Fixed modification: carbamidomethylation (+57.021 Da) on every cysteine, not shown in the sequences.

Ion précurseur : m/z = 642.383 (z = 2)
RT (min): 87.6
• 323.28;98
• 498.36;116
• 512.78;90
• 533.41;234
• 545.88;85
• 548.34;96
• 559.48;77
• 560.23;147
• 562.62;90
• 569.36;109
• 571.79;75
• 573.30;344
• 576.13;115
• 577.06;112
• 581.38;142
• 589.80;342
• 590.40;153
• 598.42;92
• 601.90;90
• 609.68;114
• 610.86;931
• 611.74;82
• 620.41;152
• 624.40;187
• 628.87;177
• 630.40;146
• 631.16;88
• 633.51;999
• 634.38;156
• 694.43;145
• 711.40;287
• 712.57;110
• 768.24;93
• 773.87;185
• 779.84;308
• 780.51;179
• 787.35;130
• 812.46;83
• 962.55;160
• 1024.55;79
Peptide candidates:
- QLEKVLPSLGIS | good, 90%
PTMs: none
Elemental formula: C58H102N14O18
Theoretical neutral mass: 1282.7497 Da
Bonds covered: 3 of 11
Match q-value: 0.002
From protein: Plasma serine protease inhibitor (SERPINA5, P05154)
Position in protein: 313-324
Species: Homo sapiens
Cleavage: one end was not made by the enzyme
Residues the ladder does not order: Q1-V5, P7-I11
Fragment matches:
mz,ion
573.30,y6
598.42,b5
711.40,b6
589.80,b11 2+
1024.55,y10-H2O
581.38,b5-NH3
694.43,b6-NH3
633.51,p-H2O 2+
712.57,b6 isotope

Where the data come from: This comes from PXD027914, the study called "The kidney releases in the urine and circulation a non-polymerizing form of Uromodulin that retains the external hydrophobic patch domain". The sample was sourced from Homo sapiens. The protease here was chymotrypsin. The method of fragmentation was CID. Fragment m/z values are accurate only to about 0.5.